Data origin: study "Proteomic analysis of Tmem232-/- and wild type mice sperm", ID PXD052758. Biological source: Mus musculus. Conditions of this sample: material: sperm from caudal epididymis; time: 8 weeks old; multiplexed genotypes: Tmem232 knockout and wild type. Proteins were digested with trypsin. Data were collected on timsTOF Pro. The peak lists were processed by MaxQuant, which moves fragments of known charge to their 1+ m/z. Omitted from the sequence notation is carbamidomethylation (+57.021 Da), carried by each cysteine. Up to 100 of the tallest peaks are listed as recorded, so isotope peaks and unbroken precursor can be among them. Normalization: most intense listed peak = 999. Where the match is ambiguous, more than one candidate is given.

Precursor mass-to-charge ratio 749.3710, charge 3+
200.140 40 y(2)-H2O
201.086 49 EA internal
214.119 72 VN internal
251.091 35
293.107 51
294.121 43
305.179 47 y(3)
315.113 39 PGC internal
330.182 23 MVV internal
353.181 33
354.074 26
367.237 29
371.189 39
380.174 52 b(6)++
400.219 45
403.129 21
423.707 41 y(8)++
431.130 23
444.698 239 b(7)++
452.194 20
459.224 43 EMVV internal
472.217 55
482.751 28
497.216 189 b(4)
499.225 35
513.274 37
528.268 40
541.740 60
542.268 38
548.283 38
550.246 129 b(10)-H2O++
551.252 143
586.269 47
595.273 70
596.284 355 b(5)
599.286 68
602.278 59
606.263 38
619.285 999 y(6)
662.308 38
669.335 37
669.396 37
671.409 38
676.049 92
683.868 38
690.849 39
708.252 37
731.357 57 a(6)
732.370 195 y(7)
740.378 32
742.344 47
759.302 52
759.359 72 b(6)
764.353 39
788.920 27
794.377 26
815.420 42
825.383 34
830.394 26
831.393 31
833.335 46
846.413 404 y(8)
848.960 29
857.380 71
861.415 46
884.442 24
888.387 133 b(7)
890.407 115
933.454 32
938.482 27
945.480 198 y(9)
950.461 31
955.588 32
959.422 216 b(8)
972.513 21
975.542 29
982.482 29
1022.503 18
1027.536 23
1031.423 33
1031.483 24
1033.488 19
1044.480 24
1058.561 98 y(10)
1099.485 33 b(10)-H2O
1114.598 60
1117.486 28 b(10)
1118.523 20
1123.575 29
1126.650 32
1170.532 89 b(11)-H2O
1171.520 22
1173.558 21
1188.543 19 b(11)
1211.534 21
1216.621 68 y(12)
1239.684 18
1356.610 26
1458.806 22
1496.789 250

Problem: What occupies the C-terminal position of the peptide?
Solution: Lysine (K)

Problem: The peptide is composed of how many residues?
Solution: Residues: 21.

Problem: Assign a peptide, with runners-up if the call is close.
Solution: HEMVVYEAASAIVNLPGCSAK (confidence 99%)

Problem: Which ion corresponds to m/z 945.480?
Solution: Assignment for m/z 945.480: y(9), i.e. the last 9 residues (VNLPGCSAK), charge 1+.